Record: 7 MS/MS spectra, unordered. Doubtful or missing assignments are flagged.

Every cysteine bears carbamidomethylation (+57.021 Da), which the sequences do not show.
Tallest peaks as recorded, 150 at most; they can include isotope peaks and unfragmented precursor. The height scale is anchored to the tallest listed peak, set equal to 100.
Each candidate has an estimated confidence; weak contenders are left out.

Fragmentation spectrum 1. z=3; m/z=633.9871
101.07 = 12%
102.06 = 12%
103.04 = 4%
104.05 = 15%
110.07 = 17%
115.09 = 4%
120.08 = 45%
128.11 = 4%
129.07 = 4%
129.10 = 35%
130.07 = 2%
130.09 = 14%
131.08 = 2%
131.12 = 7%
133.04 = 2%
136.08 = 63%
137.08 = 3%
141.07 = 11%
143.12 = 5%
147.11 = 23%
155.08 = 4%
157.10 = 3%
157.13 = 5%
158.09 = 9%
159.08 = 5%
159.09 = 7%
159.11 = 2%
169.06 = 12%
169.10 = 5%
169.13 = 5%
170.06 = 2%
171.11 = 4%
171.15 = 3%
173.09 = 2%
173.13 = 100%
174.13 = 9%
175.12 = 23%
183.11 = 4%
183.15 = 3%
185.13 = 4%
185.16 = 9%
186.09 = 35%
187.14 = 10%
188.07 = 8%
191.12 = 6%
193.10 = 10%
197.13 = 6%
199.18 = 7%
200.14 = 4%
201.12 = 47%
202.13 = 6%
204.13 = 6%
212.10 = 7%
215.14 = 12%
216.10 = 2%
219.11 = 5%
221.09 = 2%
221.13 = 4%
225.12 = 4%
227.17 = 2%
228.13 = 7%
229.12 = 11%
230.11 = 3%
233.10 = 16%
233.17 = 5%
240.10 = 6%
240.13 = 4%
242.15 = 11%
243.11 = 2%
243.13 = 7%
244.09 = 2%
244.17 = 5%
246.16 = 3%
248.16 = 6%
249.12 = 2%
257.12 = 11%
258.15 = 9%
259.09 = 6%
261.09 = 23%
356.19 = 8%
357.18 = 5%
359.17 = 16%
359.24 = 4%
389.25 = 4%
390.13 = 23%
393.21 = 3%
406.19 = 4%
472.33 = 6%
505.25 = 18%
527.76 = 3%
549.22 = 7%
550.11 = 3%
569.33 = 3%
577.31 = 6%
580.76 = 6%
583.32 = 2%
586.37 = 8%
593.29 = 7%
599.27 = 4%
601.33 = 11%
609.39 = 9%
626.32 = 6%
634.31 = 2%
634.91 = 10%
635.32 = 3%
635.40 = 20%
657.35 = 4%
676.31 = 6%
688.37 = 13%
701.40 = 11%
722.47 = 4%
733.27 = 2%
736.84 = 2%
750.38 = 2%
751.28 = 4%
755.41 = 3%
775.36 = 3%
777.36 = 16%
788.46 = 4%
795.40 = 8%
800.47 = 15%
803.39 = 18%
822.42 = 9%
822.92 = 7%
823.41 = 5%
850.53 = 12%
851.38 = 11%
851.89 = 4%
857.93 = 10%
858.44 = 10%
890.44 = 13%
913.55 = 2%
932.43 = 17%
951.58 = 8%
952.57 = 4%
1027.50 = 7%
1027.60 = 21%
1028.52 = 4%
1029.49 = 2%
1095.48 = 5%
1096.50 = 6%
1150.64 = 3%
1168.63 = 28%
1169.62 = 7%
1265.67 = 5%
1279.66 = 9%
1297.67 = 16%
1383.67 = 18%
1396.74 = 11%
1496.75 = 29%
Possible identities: {"ANAFLDQLHLTGNPCTK": 0.99}
Intensity explained: 25%; Protein: Dynein axonemal assembly factor 11 (dnaaf11, Q9NJE9)
Annotation:
147.11	y1 +K
248.16	y2 +T
505.25	y4 +PC
676.31	y6 +GN
777.36	y7 +T
890.44	y8 +L
1027.50	y9 +H
1383.67	y12 +DQL
1496.75	y13 +L
857.93	y15^2+ +AF
186.09	b2 +AN
257.12	b3 +A
129.10	y1-H2O
130.09	y1-NH3
626.32	y11-NH3^2+
169.06	b2-NH3
240.10	b3-NH3
158.09	a2
357.18	int LDQ
101.07	immonium Q
110.07	immonium H
120.08	immonium F
133.04	immonium C(cam)
170.06	b2-NH3 iso1

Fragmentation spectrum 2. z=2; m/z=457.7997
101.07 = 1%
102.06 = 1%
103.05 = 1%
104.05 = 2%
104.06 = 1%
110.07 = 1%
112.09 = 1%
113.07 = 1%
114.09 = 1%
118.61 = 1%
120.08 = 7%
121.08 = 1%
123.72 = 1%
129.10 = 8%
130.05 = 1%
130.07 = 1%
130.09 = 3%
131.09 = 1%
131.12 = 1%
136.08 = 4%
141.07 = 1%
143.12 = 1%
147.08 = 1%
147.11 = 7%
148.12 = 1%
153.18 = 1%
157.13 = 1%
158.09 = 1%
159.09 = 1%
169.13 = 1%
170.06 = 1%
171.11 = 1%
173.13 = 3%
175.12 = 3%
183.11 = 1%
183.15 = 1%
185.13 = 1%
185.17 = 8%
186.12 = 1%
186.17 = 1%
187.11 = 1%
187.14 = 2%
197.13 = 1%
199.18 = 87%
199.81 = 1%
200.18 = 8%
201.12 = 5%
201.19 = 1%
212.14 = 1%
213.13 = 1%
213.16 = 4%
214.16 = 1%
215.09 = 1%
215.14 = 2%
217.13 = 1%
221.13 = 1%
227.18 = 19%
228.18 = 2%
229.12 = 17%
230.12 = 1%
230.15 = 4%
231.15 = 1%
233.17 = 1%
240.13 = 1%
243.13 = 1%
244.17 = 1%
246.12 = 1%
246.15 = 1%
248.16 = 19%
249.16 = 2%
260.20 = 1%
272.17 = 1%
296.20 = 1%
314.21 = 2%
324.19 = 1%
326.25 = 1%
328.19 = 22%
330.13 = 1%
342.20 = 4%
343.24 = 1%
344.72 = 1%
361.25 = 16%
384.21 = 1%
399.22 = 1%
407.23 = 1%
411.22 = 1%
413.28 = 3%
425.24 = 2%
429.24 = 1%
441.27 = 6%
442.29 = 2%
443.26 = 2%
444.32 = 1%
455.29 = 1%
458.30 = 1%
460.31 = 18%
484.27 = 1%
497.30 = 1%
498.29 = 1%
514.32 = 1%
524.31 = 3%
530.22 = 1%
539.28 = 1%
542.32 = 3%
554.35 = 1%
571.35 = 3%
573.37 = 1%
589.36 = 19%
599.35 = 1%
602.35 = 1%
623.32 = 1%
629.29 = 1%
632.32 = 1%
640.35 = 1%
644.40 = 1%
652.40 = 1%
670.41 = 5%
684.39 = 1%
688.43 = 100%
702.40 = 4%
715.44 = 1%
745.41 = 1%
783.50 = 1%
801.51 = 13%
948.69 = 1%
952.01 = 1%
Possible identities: {"LIVEVLTK": 0.99}
Intensity explained: 86%; Protein: Ubiquitin-like 1-activating enzyme E1A (Tb09.211.3610, Q38DE8)
Annotation:
147.11	y1 +K
248.16	y2 +T
361.25	y3 +L
460.31	y4 +V
589.36	y5 +E
688.43	y6 +V
344.72	y6^2+
801.51	y7 +I
227.18	b2 +LI
326.25	b3 +V
455.29	b4 +E
554.35	b5 +V
129.10	y1-H2O
130.09	y1-NH3
230.15	y2-H2O
343.24	y3-H2O
571.35	y5-H2O
670.41	y6-H2O
783.50	y7-H2O
199.18	a2
185.17	int IV-CO
187.14	int LT-CO
197.13	int LT-H2O
201.12	int VE-CO
213.16	int IV
215.14	int LT
229.12	int VE
296.20	int VLT-H2O
314.21	int VLT
324.19	int IVE-H2O
328.19	int VEV
342.20	int IVE
441.27	int IVEV
102.06	immonium E
131.09	y1-NH3 iso1
148.12	y1 iso1
186.17	int IV-CO iso1
200.18	a2 iso1
201.19	a2 iso2
214.16	int IV iso1
228.18	b2 iso1
230.12	int VE iso1
231.15	y2-H2O iso1
249.16	y2 iso1

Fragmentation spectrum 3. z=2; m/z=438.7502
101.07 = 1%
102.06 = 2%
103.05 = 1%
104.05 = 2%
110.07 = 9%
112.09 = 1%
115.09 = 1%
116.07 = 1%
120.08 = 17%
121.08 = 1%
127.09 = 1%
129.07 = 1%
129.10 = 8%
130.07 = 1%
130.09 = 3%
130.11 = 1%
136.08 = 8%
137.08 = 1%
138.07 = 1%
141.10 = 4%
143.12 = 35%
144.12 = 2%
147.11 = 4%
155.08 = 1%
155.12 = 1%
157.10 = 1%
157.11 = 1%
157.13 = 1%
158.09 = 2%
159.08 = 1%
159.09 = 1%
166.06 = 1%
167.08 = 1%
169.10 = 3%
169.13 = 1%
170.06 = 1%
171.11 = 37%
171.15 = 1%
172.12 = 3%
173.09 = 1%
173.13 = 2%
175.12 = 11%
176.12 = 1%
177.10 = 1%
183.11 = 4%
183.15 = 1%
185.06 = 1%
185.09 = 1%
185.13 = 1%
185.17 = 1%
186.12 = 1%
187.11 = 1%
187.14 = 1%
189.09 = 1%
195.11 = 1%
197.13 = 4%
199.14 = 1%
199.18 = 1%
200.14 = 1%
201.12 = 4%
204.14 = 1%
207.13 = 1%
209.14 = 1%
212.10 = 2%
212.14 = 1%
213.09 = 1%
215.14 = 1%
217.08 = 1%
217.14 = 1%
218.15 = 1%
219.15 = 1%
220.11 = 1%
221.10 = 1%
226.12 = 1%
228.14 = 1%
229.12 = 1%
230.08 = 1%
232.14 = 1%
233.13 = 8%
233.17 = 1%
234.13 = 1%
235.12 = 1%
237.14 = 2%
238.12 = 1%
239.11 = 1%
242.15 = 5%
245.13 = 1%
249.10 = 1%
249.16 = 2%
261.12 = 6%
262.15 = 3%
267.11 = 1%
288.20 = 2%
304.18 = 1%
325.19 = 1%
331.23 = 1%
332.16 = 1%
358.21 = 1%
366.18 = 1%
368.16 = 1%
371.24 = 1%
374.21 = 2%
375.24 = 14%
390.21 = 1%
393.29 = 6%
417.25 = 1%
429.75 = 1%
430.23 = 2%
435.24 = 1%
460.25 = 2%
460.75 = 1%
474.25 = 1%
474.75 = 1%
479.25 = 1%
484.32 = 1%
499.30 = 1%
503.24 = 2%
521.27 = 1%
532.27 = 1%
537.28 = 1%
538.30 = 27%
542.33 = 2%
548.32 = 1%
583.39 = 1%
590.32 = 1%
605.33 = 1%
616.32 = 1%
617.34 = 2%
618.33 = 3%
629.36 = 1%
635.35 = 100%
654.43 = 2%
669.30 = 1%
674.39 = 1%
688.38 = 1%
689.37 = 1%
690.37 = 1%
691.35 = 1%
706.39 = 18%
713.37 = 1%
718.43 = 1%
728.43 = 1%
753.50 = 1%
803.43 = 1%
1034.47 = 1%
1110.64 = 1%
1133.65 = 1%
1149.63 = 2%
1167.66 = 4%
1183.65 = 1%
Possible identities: {"LGASLYPR": 0.75}
Annotation:
175.12	y1 +R
435.24	y3 +YP
548.32	y4 +L
635.35	y5 +S
706.39	y6 +A
171.11	b2 +LG
242.15	b3 +A
605.33	b6 +SLY
157.11	y1-H2O
158.09	y1-NH3
617.34	y5-H2O
618.33	y5-NH3
688.38	y6-H2O
689.37	y6-NH3
143.12	a2
429.75	parent-H2O^2+
101.07	int GA-CO
129.07	int GA
159.08	int AS
173.13	int SL-CO
183.11	int SL-H2O
201.12	int SL
233.13	int YP-CO
261.12	int YP
374.21	int LYP
112.09	immonium R-NH3
136.08	immonium Y
137.08	immonium Y iso1
144.12	a2 iso1
172.12	b2 iso1
176.12	y1 iso1
234.13	int YP-CO iso1

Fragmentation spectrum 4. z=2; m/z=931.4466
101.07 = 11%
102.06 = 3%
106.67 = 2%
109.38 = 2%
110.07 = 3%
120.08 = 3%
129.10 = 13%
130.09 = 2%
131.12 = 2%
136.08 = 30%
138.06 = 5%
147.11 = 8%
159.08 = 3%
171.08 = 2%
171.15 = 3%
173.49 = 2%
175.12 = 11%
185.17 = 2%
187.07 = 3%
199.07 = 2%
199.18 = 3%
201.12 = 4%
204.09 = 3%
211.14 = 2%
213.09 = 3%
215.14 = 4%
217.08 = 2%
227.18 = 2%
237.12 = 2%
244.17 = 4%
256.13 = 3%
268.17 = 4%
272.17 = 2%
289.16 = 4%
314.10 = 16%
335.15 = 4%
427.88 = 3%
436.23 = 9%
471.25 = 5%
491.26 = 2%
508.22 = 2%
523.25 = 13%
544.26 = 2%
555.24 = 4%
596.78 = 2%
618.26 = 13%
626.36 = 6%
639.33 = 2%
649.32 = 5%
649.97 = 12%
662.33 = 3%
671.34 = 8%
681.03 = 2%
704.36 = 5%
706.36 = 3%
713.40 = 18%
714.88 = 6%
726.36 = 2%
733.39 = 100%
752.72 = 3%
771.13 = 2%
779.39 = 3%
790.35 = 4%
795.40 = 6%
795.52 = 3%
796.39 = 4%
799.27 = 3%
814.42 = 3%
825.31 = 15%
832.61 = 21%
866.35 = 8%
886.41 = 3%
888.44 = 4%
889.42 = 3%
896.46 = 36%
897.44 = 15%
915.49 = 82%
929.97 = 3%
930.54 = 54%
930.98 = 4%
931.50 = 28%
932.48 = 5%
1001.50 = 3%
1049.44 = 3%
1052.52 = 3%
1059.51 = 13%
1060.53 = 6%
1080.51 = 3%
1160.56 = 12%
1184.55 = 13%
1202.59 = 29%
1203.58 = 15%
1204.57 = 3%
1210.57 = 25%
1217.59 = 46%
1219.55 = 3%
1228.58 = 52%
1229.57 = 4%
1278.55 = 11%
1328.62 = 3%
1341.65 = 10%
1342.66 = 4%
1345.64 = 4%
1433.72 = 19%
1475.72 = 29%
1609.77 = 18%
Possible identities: {"IIDELGTACVATPADCR": 0.90}
Intensity explained: 7%; Protein: NOT1 (Tb10.70.6450, Q38C90)
Annotation:
175.12	y1 +R
335.15	y2 +C
618.26	y5 +PAD
790.35	y7 +AT
889.42	y8 +V
1049.44	y9 +C
1278.55	y12 +GTA
227.18	b2 +II
471.25	b4 +DE
1341.65	b13
199.18	a2
102.06	immonium E

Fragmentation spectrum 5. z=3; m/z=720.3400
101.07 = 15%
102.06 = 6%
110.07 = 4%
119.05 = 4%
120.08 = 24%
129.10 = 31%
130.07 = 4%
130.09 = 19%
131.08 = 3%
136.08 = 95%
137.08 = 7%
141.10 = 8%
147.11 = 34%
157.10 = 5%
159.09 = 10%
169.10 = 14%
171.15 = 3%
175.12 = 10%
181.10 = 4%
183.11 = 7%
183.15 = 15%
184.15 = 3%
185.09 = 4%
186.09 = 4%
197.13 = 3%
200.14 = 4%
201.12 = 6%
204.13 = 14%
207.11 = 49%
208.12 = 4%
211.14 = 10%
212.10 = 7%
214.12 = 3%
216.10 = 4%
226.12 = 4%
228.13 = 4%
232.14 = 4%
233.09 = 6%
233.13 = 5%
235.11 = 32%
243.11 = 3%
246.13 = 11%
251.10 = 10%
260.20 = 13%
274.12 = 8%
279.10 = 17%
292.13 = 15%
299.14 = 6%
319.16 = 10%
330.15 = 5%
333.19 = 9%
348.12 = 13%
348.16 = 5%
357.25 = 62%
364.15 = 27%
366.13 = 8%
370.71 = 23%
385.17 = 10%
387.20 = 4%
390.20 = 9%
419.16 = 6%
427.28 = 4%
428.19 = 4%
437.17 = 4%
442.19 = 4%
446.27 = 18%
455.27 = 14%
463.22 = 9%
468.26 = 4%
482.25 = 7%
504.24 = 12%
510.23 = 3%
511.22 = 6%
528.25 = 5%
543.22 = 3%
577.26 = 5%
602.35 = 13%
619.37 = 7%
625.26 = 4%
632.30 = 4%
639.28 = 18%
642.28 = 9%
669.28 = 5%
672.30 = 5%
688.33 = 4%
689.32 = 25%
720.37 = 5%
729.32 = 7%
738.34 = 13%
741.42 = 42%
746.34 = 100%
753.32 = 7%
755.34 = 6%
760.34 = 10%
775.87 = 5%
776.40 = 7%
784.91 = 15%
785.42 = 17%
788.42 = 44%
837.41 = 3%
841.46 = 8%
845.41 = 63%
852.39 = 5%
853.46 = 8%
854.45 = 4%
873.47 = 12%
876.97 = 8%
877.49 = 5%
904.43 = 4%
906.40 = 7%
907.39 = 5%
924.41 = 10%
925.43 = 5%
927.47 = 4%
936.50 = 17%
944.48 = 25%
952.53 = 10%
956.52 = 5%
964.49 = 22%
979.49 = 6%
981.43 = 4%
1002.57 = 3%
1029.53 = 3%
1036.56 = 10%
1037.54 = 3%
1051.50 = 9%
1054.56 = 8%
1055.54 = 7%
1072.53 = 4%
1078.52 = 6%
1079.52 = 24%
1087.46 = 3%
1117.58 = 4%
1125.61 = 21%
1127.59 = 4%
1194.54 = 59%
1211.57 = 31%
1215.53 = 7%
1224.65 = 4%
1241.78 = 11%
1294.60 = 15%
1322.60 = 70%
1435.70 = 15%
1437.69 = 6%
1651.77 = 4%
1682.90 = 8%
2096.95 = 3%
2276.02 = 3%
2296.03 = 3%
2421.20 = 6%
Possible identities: {"SFEVNPSYYQVVGGQNADGK": 0.99}
Intensity explained: 38%; Protein: Golgi/lysosome glycoprotein 1 (Tb08.26N11.310, Q581Z5)
Annotation:
147.11	y1 +K
204.13	y2 +G
319.16	y3 +D
390.20	y4 +A
504.24	y5 +N
632.30	y6 +Q
689.32	y7 +G
746.34	y8 +G
845.41	y9 +V
944.48	y10 +V
235.11	b2 +SF
364.15	b3 +E
463.22	b4 +V
577.26	b5 +N
924.41	b8 +PSY
1215.53	b10 +YQ
129.10	y1-H2O
130.09	y1-NH3
672.30	y7-NH3
729.32	y8-NH3
906.40	b8-H2O
907.39	b8-NH3
207.11	a2
214.12	int VGG
243.11	int GGQ
299.14	int NPS
330.15	int PSY-H2O
348.16	int PSY
511.22	int PSYY
639.28	int PSYYQ
101.07	immonium Q
102.06	immonium E
120.08	immonium F
136.08	immonium Y
137.08	immonium Y iso1
208.12	a2 iso1

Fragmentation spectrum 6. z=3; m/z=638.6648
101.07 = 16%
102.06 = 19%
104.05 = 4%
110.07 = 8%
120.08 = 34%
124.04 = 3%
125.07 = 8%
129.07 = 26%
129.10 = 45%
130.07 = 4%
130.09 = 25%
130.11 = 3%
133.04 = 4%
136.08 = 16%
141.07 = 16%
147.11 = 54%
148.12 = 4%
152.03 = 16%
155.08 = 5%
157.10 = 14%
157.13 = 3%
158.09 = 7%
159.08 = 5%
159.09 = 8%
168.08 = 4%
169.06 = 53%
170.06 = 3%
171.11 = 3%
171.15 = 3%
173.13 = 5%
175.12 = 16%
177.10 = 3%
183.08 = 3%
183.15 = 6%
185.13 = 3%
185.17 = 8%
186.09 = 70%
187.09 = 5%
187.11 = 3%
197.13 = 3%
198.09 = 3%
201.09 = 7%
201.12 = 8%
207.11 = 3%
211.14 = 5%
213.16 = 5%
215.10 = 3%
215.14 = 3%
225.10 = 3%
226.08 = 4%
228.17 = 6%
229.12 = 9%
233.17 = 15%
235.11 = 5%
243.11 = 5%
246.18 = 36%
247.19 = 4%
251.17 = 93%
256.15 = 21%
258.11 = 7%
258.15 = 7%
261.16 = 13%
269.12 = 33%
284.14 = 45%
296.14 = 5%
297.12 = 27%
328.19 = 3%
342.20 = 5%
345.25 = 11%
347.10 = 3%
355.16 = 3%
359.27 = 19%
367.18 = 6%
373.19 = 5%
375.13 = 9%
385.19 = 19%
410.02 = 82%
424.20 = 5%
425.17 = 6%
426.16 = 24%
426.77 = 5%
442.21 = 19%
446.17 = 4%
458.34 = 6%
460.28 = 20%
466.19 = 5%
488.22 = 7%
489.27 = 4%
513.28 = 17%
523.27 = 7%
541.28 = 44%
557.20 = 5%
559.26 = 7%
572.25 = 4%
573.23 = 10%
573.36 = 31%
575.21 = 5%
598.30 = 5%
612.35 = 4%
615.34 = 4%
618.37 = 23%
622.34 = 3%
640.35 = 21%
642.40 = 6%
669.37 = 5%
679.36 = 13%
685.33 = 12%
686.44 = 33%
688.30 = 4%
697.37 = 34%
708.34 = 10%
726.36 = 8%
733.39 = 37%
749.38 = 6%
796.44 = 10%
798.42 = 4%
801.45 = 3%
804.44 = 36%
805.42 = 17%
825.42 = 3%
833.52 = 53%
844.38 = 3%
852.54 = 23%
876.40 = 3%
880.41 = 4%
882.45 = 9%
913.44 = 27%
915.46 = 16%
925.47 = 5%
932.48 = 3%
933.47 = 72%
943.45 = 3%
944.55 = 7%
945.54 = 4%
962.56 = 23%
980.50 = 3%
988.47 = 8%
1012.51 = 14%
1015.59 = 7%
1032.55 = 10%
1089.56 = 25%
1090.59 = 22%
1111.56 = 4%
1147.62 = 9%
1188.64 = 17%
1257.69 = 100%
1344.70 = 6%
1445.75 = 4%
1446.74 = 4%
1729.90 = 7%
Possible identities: {"GQPWTGVVGVEADCVLVK": 0.99}
Intensity explained: 38%; Protein: Voltage-dependent anion-selective channel (25N14.5, Q586M2)
Annotation:
147.11	y1 +K
246.18	y2 +V
359.27	y3 +L
458.34	y4 +V
618.37	y5 +C
733.39	y6 +D
804.44	y7 +A
933.47	y8 +E
1032.55	y9 +V
1089.56	y10 +G
1188.64	y11 +V
186.09	b2 +GQ
726.36	b7
882.45	b9 +VG
129.10	y1-H2O
130.09	y1-NH3
228.17	y2-H2O
915.46	y8-H2O
168.08	b2-H2O
169.06	b2-NH3
708.34	b7-H2O
158.09	a2
258.15	int TGV
347.10	int ADC
367.18	int PWT-H2O
373.19	int CVL
375.13	int DCV
385.19	int PWT
442.21	int PWTG
446.17	int ADCV
488.22	int DCVL
541.28	int PWTGV
640.35	int PWTGVV
101.07	immonium Q
102.06	immonium E
133.04	immonium C(cam)
159.09	immonium W
130.11	y1-H2O iso1
148.12	y1 iso1
170.06	b2-NH3 iso1
187.09	b2 iso1
247.19	y2 iso1

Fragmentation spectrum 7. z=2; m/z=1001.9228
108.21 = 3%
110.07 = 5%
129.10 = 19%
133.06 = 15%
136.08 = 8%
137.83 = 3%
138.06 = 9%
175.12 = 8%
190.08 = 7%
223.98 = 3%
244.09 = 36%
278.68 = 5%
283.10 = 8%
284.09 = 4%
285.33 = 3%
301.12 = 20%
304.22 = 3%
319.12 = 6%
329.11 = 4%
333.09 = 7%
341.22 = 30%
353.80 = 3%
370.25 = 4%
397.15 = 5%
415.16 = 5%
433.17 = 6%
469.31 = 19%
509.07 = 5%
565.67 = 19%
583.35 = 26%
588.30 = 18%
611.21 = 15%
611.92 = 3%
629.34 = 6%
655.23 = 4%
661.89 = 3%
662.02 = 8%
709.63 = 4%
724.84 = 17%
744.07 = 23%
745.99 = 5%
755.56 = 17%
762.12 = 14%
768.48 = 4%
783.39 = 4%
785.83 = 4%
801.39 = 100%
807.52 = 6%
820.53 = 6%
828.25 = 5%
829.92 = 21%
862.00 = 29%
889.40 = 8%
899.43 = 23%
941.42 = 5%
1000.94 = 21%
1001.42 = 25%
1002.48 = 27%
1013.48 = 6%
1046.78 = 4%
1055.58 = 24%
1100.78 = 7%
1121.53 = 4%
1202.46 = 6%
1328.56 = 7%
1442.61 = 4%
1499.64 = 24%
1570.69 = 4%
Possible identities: {"KLQVCGDPDGEENGANEGN": 0.99}
Intensity explained: 35%
Annotation:
133.06	y1 +N
190.08	y2 +G
319.12	y3 +E
433.17	y4 +N
1202.46	y12
370.25	b3 +KLQ
469.31	b4 +V
629.34	b5 +C
801.39	b7 +GD
1013.48	b9 +PD
1328.56	b12 +GEE
1442.61	b13 +N
1499.64	b14 +G
1570.69	b15 +A
785.83	b15^2+
301.12	y3-H2O
415.16	y4-H2O
783.39	b7-H2O
333.09	int CGD
341.22	int LQV

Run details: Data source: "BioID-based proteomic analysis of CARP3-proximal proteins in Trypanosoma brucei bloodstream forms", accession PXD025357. The sample was sourced from Trypanosoma brucei. Proteins were subjected to digestion with trypsin. Instrument for these spectra: Q Exactive. The peak lists were processed by MaxQuant, which moves fragments of known charge to their 1+ m/z.